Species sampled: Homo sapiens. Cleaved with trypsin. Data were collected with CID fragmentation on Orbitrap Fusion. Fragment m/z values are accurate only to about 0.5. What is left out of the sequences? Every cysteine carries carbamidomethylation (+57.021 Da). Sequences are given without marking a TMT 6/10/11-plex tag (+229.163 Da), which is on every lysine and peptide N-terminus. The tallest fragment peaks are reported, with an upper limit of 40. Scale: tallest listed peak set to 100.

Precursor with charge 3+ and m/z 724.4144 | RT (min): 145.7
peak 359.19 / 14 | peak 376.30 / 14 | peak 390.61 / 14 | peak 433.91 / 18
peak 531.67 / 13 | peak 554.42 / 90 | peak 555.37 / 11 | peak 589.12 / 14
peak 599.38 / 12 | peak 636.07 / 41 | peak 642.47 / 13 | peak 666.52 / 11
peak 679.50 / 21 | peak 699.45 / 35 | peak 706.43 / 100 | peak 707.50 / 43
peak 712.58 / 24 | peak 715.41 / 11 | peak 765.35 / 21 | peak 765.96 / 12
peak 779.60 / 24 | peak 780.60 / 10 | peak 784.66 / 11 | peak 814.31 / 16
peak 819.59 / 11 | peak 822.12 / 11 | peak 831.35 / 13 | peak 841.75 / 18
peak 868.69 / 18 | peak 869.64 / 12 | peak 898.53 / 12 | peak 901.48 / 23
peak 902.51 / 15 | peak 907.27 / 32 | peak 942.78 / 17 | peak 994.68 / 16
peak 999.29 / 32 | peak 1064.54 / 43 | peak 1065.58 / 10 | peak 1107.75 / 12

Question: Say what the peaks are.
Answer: 359.19 y3; 554.42 b8²⁺; 636.07 b9²⁺; 642.47 y6; 666.52 b4; 679.50 b10²⁺; 699.45 y7; 765.35 b12²⁺; 779.60 b5; 780.60 b5 isotope; 814.31 y8 or b13²⁺; 901.48 y9; 902.51 y9 isotope; 907.27 b15²⁺; 942.78 b16²⁺; 994.68 b7; 999.29 b17²⁺; 1064.54 y10; 1065.58 y10 isotope; 1107.75 b8

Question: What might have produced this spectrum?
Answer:
  LLPILSQIYSDGPGEALR (firm)

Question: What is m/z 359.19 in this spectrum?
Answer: The annotation at m/z 359.19 is y3, which stands for the last 3 residues (ALR), charge 1+.